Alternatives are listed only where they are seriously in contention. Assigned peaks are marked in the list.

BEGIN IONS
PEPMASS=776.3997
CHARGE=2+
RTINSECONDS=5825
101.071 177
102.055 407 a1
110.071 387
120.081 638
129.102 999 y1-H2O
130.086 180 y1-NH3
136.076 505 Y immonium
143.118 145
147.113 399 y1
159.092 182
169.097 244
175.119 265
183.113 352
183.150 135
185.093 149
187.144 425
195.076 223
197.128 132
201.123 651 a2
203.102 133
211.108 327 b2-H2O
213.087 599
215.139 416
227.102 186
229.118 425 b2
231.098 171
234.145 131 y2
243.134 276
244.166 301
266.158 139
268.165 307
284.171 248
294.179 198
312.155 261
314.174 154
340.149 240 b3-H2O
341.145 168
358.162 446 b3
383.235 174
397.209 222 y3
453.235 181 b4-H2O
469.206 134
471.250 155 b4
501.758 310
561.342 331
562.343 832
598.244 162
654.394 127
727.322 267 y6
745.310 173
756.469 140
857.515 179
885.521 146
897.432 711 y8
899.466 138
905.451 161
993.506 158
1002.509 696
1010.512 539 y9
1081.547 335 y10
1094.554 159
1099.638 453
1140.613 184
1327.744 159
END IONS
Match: EVELALGINSEYSK
ID confidence: very high, 99%
PTMs: none
Mass error: +1.3 ppm
Matched intensity: 38%
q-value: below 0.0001
From protein: Phospholipase D1 (Pld1, Q9Z280)
Residues: 422-435
Stretches of unproven order: E1-V2, G7-I8, N9-E11

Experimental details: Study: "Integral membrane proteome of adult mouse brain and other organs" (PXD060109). In terms of species, the sample is from Mus musculus. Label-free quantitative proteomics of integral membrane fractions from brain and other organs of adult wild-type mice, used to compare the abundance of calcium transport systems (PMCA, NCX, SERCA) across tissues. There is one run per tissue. Recorded for this sample: genotype: wild type; material: intestine; extract: integral membrane fraction (carbonate-extracted); time: adult. Enzyme: trypsin.